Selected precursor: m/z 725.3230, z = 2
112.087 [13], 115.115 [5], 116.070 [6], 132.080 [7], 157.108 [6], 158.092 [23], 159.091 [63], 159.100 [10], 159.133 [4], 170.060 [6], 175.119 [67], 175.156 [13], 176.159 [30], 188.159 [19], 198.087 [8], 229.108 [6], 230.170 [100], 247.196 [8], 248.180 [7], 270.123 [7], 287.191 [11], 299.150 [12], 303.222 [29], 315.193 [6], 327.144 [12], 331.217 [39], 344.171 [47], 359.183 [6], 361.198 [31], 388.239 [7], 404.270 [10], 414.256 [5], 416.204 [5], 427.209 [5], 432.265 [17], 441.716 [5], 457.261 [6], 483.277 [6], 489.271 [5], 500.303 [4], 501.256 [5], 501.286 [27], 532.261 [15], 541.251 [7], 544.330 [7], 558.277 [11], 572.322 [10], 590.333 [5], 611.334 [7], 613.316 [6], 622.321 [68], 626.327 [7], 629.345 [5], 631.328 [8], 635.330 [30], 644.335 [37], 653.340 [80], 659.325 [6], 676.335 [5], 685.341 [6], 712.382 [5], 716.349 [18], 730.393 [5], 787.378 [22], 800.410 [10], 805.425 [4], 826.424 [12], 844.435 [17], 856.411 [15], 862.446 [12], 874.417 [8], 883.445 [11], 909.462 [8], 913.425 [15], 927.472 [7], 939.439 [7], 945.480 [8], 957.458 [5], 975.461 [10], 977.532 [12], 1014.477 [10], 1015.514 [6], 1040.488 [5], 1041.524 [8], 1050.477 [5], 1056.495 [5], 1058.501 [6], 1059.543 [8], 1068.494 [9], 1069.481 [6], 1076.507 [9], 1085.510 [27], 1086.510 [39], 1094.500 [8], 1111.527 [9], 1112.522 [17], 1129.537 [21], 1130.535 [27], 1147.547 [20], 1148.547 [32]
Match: [+229.1629]-TTS[+79.9663]AGTGGM[+15.9949]WR
Probability: 70%
Could also be: [+229.1629]-TTSAGT[+79.9663]GGM[+15.9949]WR (30%)
Too few site-determining ions to place the modification firmly.
Source protein: Protein transport protein Sec61 subunit beta (SEC61B, P60468); Residues: 47-57; Observed mass: 1448.631 Da
Peaks accounted for, assuming the first: cleaved tag 230.17, y1 175.12, imm(W) 159.09, y2-NH3 344.17, b1 331.22, y2 361.20, a1 303.22, b3-H3PO4 501.29, y1-NH3 158.09, y7-CH4SO 716.35, b8-H3PO4 844.44, b2 432.27, imm(R-NH3) 112.09, y5-CH4SO 558.28, b4-H3PO4 572.32, a2 404.27, y6-CH4SO 659.33, y1-H2O 157.11, b5-H3PO4 629.35, prec-H3PO4++ 676.34, b2-H2O 414.26, y4-CH4SO 501.26, b6-H3PO4 730.39

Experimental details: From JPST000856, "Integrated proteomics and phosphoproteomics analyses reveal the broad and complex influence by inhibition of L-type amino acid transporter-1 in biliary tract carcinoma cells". Biological source: Homo sapiens. Recorded for this sample: strain: KKU-100; material: biliary tract cancer cells; extract: IMAC phosphopeptide enrichment. The protein sample was treated with trypsin for digestion. Instrument = Q Exactive.